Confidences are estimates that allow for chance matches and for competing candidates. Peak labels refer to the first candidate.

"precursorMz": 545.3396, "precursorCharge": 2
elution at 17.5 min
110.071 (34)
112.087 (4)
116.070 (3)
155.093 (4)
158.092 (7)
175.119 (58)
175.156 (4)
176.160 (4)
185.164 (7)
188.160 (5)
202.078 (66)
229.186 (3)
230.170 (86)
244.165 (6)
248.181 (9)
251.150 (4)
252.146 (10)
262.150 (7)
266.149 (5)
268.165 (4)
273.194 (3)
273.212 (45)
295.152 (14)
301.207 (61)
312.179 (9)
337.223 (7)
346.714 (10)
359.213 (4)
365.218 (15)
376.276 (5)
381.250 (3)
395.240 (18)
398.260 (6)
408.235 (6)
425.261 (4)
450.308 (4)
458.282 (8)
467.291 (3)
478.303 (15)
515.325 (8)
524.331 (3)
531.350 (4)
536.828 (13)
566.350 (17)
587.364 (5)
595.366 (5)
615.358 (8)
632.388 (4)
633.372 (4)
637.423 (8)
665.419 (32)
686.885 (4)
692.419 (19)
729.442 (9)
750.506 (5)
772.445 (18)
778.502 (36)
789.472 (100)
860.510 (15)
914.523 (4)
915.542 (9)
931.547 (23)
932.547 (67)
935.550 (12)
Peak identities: y1 +R 175.119, y2 +H 312.179, y3 +L 425.261, y4 +V 524.331, y5 +A 595.366, y6 +P 692.419, y6^2+ 346.714, y7 +P 789.472, y7^2+ 395.240, b1 +[TMT6plex]-A 301.207, b2 +P 398.260, b4 +PA 566.350, b5 +V 665.419, b6 +L 778.502, b7^2+ +H 458.282, y1-NH3 158.092, y2-NH3 295.152, y3-NH3 408.235, y7-NH3 772.445, a1 273.212, a5 637.423, a6 750.506, p-NH3^2+ 536.828, int(LH) 251.150, int(PPA) 266.149, int(PAV) 268.165, int(PPAV) 365.218, int(PAVL) 381.250, int(PPAVL) 478.303, int(PPAVLH) 615.358, immonium H 110.071, immonium R-NH3 112.087, tag ion 230.170
Top hit: [TMT6plex]-APPAVLHR
Estimated confidence: high
Precursor error: -1.0 ppm | Backbone bonds with an ion: 7 of 7 | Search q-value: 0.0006 | Source protein: Chloride channel protein (EU348_07740, A0A411DL32) | Location: 558-565 | Measured neutral mass: 1088.665 Da

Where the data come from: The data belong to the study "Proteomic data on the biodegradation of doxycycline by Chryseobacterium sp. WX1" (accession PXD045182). The sample was taken from Chryseobacterium sp. P567. Sample conditions: strain: WX1; material: cells; time: 24 h; medium: doxycycline degradation medium. Digestion was done with trypsin. Spectra were acquired by HCD fragmentation; the instrument was Orbitrap Exploris 480.